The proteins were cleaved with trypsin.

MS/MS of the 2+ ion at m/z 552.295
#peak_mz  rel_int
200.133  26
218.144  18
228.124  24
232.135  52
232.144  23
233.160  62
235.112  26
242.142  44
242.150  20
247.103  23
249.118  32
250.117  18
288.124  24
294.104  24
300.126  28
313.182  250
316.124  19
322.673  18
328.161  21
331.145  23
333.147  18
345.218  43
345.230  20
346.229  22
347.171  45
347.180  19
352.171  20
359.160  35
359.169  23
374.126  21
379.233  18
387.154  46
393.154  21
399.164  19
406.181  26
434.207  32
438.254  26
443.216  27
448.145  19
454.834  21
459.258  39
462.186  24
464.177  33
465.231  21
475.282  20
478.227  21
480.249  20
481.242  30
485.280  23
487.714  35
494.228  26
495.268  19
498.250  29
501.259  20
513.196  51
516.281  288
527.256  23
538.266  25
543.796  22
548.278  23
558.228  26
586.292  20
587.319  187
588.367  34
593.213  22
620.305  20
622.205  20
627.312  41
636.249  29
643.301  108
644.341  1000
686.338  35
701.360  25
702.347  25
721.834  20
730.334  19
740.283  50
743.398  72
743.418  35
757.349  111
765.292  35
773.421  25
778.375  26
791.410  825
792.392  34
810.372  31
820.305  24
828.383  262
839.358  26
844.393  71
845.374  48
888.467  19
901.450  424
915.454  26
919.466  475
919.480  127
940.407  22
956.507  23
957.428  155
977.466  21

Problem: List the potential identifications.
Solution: AIQFGAGNIGR (very strong, 99%)

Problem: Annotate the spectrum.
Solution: y2 at 232.144 | IQ internal at 242.150 | GAGN internal at 300.126 | b3 at 313.182 | y7 2+ at 322.673 | y3 at 345.230 | b4-NH3 at 443.216 | y4 at 459.258 | y5 at 516.281 | p-NH3 2+ at 543.796 | y6 at 587.319 | b7-H2O at 627.312 | y7 at 644.341 | y8 at 791.410 | y9 at 919.480

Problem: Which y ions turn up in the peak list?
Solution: y2, y3, y4, y5, y6, y7, y8 and y9.

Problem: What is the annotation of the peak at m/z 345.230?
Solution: The peak at m/z 345.230 belongs to y3, i.e. the last 3 residues (IGR), charge 1+.

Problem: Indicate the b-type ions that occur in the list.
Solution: b3.